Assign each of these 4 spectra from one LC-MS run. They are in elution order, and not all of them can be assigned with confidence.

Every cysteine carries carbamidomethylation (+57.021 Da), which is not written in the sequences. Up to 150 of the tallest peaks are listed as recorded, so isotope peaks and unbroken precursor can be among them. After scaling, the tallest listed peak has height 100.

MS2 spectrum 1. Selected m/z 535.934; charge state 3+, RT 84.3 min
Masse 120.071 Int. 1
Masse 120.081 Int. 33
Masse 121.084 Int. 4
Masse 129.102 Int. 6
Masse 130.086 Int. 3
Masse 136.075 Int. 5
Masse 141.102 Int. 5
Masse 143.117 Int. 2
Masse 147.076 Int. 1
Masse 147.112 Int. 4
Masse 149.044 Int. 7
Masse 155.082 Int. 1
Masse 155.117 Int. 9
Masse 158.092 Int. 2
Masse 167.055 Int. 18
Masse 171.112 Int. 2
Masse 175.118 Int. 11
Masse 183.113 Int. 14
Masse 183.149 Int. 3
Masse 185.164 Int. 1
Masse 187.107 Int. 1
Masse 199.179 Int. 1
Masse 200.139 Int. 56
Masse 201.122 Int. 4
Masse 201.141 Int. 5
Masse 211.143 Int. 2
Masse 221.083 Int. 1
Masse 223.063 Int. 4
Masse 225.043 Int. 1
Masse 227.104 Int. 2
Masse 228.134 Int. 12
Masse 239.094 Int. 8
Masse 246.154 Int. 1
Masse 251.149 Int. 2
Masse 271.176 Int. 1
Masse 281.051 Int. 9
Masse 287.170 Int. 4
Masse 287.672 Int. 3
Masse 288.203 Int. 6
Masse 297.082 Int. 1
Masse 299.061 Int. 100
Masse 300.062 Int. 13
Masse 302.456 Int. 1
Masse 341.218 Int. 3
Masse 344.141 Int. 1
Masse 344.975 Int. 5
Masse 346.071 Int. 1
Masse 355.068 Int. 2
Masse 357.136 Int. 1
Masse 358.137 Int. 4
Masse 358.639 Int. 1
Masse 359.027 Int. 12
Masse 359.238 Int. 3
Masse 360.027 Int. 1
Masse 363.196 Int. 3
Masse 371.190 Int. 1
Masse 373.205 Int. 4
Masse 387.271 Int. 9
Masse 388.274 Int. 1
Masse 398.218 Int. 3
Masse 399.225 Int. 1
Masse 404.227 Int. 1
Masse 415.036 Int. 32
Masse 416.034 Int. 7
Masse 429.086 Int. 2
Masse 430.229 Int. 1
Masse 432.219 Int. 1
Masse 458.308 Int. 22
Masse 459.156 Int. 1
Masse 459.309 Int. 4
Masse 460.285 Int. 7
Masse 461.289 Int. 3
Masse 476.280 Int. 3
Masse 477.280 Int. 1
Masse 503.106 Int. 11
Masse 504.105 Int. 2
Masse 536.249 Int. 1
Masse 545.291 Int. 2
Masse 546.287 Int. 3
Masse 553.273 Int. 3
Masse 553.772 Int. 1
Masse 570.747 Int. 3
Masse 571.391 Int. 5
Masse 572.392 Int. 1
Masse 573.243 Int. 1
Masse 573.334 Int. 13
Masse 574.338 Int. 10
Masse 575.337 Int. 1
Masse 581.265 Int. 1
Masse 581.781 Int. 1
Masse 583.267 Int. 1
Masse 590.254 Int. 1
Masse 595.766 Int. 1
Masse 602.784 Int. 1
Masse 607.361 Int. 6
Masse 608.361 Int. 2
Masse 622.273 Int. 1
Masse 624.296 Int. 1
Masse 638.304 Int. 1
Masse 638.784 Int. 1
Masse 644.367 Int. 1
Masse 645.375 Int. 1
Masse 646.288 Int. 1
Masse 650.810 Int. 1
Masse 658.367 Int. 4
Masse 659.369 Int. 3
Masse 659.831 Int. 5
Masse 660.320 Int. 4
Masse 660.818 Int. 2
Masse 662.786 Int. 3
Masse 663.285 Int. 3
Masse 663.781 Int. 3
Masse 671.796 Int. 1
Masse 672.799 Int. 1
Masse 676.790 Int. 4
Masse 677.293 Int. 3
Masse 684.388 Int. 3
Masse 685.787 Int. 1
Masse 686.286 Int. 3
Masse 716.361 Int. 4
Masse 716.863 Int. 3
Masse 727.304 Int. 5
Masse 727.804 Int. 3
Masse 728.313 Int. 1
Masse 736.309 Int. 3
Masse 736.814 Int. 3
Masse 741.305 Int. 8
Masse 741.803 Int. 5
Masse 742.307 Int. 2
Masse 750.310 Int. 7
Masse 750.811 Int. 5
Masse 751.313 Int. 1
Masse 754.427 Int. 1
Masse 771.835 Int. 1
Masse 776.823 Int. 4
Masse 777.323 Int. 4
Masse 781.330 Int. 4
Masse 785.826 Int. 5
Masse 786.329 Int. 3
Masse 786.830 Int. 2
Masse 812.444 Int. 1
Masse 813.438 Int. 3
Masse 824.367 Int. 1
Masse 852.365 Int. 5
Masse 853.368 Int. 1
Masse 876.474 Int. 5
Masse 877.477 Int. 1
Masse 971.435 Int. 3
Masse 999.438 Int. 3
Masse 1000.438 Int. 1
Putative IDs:
1. SSINVEEAFFTLAR and a sodium ion in place of a proton (+21.982 Da), position not fixed by the fragments (confidence 40%)
Explained peaks: 120.081 (Imm-F), 121.084 (Imm-F M+1), 147.076 (a2), 158.092 (y1-NH3), 175.118 (y1), 246.154 (y2), 359.238 (y3), 404.227 (y7-H2O 2+), 460.285 (y4), 461.289 (y4 M+1), 553.273 (y9 2+), 553.772 (y9 2+ M+1), 607.361 (y5), 608.361 (y5 M+1), 650.810 (y11-H2O 2+), 659.831 (y11 2+), 716.361 (y12 2+), 716.863 (y12 2+ M+1), 754.427 (y6), 781.330 (b7), 852.365 (b8), 853.368 (b8 M+1), 971.435 (a9), 999.438 (b9), 1000.438 (b9 M+1)

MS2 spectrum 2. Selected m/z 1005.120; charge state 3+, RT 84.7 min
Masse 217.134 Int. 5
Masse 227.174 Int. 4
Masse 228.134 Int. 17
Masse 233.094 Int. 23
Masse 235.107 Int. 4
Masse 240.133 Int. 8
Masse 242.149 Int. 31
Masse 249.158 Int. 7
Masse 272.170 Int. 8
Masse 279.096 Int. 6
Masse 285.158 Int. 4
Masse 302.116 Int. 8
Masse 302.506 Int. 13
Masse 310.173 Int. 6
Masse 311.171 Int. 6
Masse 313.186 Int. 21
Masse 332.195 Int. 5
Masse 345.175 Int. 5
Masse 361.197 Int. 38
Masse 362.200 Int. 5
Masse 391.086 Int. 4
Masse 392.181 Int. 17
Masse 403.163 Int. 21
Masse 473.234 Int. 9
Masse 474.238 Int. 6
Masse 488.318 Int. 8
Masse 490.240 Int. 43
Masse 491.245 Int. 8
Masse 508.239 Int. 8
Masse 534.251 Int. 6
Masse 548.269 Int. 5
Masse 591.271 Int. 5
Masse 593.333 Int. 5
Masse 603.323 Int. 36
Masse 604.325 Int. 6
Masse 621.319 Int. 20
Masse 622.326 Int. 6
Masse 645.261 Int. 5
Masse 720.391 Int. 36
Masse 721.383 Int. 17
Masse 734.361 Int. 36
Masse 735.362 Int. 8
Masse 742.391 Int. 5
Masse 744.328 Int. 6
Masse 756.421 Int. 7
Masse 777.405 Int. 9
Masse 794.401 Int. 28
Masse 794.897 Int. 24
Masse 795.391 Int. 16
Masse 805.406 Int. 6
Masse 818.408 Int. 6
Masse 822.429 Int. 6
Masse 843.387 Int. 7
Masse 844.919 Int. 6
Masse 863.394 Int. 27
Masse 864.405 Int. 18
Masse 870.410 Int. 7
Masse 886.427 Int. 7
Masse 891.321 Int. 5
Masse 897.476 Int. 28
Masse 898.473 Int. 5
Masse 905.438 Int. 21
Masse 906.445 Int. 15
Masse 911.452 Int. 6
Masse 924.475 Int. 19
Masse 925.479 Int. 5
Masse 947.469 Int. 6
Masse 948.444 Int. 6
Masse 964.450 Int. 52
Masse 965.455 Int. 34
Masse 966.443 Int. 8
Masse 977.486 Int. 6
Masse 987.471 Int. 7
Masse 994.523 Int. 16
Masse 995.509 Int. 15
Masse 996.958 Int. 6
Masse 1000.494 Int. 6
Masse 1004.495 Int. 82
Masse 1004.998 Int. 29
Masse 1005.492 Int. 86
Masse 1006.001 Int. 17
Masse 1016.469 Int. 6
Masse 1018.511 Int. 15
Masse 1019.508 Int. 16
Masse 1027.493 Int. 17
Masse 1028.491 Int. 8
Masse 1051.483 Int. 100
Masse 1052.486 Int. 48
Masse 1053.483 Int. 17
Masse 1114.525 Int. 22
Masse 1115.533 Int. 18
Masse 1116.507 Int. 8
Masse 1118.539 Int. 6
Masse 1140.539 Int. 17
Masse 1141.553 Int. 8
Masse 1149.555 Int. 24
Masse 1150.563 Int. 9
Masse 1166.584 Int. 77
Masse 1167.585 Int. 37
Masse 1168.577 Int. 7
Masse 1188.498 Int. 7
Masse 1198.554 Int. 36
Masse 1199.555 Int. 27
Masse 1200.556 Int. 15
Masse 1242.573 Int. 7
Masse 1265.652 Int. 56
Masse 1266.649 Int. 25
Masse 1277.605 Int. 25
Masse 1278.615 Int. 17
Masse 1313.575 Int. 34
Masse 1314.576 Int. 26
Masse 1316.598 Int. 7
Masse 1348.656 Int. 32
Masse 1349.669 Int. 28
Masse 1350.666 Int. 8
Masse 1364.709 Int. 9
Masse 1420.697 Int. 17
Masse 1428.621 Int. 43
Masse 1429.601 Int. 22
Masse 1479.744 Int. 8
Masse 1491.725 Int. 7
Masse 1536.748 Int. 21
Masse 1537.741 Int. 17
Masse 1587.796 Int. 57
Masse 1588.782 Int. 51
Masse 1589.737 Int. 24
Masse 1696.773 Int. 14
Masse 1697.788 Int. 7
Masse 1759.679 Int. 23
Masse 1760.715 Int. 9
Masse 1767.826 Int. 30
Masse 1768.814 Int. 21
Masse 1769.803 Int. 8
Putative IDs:
1. TKDYIVGFTDLGNCDDFSTEMLEWR picked at isotope +1 (confidence 98%)
Backbone bonds with an ion: 18 of 24
Explained peaks: 311.171 (b5 2+), 345.175 (b3), 361.197 (y2), 362.200 (y2 M+1), 392.181 (DYI internal), 490.240 (y3), 491.245 (DYIV internal), 508.239 (b4), 591.271 (y9-NH3 2+), 603.323 (y4), 604.325 (y4 M+1), 621.319 (b5), 622.326 (b5 M+1), 720.391 (b6), 734.361 (y5), 735.362 (y5 M+1), 777.405 (b7), 863.394 (y6), 864.405 (y6 M+1), 924.475 (b8), 925.479 (b8 M+1), 964.450 (y7), 965.455 (y7 M+1), 1051.483 (y8), 1052.486 (y8 M+1), 1053.483 (y8 M+2), 1140.539 (b10), 1198.554 (y9), 1199.555 (y9 M+1), 1200.556 (y9 M+2), 1313.575 (y10), 1314.576 (y10 M+1), 1428.621 (y11), 1759.679 (y14)

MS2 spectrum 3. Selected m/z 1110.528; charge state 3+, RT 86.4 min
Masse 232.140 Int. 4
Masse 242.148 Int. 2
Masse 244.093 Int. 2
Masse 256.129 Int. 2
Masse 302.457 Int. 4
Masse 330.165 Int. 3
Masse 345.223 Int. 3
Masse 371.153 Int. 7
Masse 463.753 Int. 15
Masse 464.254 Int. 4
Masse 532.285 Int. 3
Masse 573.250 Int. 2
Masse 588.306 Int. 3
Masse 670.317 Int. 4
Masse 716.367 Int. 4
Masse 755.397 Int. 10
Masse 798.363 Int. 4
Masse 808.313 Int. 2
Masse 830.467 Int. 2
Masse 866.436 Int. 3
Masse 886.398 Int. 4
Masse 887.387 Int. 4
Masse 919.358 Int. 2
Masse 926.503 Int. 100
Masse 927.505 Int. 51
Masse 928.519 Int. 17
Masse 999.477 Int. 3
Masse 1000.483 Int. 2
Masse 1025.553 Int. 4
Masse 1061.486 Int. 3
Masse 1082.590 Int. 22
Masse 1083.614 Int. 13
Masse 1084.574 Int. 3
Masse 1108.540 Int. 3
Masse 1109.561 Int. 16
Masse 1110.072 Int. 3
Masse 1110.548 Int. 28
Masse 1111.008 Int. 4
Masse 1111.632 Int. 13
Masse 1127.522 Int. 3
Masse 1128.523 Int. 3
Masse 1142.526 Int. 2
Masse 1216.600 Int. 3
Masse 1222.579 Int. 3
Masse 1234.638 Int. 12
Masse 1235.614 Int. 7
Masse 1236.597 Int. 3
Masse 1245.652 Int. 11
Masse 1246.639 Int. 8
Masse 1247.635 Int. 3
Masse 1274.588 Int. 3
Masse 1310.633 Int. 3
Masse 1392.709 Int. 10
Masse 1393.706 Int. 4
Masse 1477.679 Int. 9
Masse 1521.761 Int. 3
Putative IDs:
1. SEIPASDWLQFDSSNQEFYGVPLQQDIGR picked at isotope +3 (confidence 90%)
2. SEIPASDWLQFDSSN(deam)QEFYGVPLQQDIGR picked at isotope +2 (confidence 5%)
Backbone bonds with an ion: 14 of 28
Explained peaks (best match): 232.140 (y2), 242.148 (LQ internal), 244.093 (QD internal), 256.129 (PAS internal), 330.165 (b3), 345.223 (y3), 371.153 (PASD internal), 463.753 (y8 2+), 464.254 (y8 2+ M+1), 588.306 (y5), 670.317 (PASDWL internal), 716.367 (y6), 886.398 (b8), 926.503 (y8), 927.505 (y8 M+1), 999.477 (b9), 1000.483 (b9 M+1), 1082.590 (y10), 1127.522 (b10), 1128.523 (b10 M+1), 1245.652 (y11), 1274.588 (b11), 1392.709 (y12), 1393.706 (y12 M+1), 1521.761 (y13)

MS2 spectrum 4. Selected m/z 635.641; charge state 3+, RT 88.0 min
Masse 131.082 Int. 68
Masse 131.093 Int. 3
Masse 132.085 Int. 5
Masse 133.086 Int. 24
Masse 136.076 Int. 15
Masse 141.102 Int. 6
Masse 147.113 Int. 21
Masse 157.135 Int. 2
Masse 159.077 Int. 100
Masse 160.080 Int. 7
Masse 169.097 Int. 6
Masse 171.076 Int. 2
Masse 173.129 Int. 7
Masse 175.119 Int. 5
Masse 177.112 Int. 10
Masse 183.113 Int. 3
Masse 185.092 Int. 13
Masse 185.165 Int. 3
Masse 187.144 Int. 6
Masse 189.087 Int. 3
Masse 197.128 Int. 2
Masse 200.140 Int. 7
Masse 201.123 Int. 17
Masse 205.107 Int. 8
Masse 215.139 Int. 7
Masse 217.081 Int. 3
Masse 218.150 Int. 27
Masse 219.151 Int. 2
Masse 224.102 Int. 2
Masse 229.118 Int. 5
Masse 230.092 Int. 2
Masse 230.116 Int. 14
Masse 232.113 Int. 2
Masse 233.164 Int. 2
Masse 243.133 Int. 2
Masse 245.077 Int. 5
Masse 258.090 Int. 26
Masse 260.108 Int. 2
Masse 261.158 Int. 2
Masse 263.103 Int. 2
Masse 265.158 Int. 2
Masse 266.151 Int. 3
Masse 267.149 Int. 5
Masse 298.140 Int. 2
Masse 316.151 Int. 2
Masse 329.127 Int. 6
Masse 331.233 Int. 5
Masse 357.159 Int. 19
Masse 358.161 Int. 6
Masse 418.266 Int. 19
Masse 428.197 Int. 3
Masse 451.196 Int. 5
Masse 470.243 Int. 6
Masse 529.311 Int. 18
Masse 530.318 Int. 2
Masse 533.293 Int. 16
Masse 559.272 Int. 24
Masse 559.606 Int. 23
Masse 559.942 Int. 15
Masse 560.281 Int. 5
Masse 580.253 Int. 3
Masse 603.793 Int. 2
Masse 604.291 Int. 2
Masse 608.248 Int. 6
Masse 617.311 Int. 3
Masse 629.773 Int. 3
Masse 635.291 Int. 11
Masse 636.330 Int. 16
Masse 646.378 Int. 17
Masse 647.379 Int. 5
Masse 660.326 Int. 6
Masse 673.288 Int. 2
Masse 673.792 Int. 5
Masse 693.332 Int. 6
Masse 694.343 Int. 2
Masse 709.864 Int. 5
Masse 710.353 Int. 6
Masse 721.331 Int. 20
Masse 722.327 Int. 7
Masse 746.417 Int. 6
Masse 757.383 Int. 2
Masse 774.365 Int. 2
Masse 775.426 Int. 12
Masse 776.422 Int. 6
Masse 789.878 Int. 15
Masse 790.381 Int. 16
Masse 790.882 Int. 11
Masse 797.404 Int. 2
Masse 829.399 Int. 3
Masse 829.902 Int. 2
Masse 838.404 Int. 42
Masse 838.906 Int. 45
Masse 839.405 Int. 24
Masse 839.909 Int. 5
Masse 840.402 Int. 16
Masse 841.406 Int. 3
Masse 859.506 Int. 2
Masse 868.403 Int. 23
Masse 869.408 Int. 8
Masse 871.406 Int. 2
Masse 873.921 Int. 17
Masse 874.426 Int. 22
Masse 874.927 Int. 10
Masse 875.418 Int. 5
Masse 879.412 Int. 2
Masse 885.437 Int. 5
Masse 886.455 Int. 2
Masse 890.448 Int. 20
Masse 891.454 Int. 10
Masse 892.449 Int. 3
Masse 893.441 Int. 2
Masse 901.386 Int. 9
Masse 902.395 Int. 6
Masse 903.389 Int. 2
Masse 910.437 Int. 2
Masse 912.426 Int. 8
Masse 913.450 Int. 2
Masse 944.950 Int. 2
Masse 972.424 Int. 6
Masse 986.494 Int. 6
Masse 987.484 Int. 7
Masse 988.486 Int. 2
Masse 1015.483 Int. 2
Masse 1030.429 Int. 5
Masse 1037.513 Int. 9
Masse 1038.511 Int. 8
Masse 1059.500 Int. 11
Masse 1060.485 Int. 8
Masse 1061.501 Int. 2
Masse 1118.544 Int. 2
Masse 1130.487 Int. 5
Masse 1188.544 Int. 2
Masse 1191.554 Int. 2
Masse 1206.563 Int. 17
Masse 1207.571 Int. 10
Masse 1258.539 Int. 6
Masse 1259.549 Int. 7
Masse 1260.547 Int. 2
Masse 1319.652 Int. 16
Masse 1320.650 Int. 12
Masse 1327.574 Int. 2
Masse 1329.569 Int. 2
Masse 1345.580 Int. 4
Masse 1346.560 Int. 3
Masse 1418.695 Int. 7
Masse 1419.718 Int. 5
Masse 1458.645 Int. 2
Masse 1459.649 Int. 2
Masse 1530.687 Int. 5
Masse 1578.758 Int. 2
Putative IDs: unknown

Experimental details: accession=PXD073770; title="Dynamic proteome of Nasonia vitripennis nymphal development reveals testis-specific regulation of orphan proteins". The sample analysed here came from Nasonia vitripennis. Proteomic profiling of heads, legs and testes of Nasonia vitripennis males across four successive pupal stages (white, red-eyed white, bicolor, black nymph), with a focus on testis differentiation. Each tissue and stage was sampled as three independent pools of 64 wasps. The peptides come from proteins digested with trypsin. Data acquired on Q Exactive HF.